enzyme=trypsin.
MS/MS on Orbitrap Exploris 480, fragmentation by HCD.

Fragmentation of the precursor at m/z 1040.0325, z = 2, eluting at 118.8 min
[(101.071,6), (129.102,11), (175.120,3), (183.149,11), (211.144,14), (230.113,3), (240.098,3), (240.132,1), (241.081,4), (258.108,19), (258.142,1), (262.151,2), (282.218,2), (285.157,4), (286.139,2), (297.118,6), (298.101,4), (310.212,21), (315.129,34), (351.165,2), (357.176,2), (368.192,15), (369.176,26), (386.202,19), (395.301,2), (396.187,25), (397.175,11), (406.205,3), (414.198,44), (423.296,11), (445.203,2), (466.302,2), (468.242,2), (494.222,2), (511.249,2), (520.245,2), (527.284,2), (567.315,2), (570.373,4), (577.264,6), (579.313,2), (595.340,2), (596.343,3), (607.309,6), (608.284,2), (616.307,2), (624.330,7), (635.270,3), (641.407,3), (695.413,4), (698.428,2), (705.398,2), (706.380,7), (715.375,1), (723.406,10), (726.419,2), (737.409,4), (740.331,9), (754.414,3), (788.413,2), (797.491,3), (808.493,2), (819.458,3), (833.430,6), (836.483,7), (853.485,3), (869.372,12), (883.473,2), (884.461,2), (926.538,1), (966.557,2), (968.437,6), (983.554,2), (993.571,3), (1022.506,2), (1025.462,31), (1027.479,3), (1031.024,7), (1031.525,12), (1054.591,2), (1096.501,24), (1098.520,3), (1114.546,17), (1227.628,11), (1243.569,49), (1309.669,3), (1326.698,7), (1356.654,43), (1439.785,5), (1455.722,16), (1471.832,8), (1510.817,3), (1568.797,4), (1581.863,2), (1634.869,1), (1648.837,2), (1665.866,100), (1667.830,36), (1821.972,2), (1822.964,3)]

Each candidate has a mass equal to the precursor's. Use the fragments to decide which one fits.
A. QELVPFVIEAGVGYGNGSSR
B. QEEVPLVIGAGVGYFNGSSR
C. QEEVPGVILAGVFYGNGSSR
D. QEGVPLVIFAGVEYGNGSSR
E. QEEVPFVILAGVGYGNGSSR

Candidate D, QEGVPLVIFAGVEYGNGSSR. Series b and y, matched ions: 10 for A, 7 for B, 11 for C, 25 for D and 8 for E.

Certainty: almost certain, 99%
Fragment assignments: y1 175.120, y2 262.151, y4 406.205, y5 520.245, y6 577.264, y7 740.331, y8 869.372, y9 968.437, y10 1025.462, y11 1096.501, y12 1243.569, y13 1356.654, y14 1455.722, y15 1568.797, y16 1665.866, y16^2 833.430, b2 258.108, b3 315.129, b4 414.198, b5 511.249, b6 624.330, b7 723.406, b8 836.483, b9 983.554, b10 1054.591, y16-17 1648.837, b2-18 240.098, b2-17 241.081, b3-18 297.118, b3-17 298.101, b4-18 396.187, b4-17 397.175, b5-17 494.222, b6-17 607.309, b7-18 705.398, b7-17 706.380, b8-17 819.458, a1 101.071, a2 230.113, a4 386.202, a6 596.343, a8 808.493, precursor-18^2 1031.024, precursor-17^2 1031.525, int(PL-28) 183.149, int(PL) 211.144, int(EGV) 286.139, int(VPL) 310.212, int(PLVI) 423.296
Probably co-isolated: ENLAAAALVLPNDAVSELNR, charge 2, m/z 1040.56; its peaks: b3 357.176, b10 966.557, y10 1114.546, y11 1227.628, y12 1326.698, y13 1439.785, y14 1510.817, y15 1581.863